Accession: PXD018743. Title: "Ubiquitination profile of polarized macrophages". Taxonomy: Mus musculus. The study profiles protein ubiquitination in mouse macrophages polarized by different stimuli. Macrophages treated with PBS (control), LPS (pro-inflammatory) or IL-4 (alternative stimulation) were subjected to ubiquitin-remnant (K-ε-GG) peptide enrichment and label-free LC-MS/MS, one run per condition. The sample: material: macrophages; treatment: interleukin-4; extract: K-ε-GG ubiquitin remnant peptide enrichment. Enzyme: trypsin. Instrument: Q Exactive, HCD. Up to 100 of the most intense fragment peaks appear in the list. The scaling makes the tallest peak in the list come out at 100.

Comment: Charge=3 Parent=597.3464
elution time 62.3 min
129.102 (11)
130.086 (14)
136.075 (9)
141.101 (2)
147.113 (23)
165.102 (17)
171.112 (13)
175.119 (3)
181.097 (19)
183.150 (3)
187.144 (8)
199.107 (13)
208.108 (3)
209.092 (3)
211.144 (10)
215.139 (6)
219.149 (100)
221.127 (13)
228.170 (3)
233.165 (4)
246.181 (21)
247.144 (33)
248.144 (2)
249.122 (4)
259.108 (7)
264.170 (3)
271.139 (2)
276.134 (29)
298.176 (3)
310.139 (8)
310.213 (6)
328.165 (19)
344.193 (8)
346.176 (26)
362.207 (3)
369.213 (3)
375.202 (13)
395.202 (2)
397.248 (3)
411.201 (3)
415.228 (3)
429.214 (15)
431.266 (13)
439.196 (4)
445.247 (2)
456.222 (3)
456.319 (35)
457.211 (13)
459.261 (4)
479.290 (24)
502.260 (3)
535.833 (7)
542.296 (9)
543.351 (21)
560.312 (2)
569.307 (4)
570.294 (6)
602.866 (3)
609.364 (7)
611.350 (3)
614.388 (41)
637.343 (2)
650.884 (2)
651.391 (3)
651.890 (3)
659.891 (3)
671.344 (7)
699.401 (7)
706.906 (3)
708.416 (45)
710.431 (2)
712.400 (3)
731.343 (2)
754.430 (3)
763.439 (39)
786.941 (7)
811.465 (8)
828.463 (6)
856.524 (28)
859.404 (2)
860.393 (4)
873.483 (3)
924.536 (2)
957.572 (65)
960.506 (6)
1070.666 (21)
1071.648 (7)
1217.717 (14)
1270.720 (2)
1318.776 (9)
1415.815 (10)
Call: VFQPTFITK(gg)ASPLVK
Estimated probability: 99%
Mods: a diglycine remnant of ubiquitin on K9
Bond coverage: 12 of 14
Species: Mus musculus
Measured neutral mass: 1789.017 Da
Assignments: y1 at 147.113 | y2 at 246.181 | y4 at 456.319 | y5 at 543.351 | y6 at 614.388 | y7 at 856.524 | y8 at 957.572 | y8++ at 479.290 | y9 at 1070.666 | y9++ at 535.833 | y10 at 1217.717 | y10++ at 609.364 | y11 at 1318.776 | y11++ at 659.891 | y12 at 1415.815 | y12++ at 708.416 | b2 at 247.144 | b3 at 375.202 | y1-H2O at 129.102 | y1-NH3 at 130.086 | y2-H2O at 228.170 | y11-H2O++ at 650.884 | y12-H2O++ at 699.401 | y13-H2O++ at 763.439 | a2 at 219.149 | int. PT-CO at 171.112 | int. PT-H2O at 181.097 | int. PL-CO at 183.150 | int. IT-CO at 187.144 | int. PT at 199.107 | int. PL at 211.144 | int. IT at 215.139 | int. TF-CO at 221.127 | int. TF at 249.122 | int. FQ at 276.134 | int. SPL at 298.176 | int. PLV at 310.213 | int. PTF-H2O at 328.165 | int. TK(gg) at 344.193 | int. PTF at 346.176 | int. TFI at 362.207 | int. ASPL at 369.213 | int. TK(gg)A at 415.228 | int. PTFI at 459.261 | int. TK(gg)AS at 502.260 | int. PTFIT at 560.312 | y11-H2O++ M+1 at 651.391 | y11-H2O++ M+2 at 651.890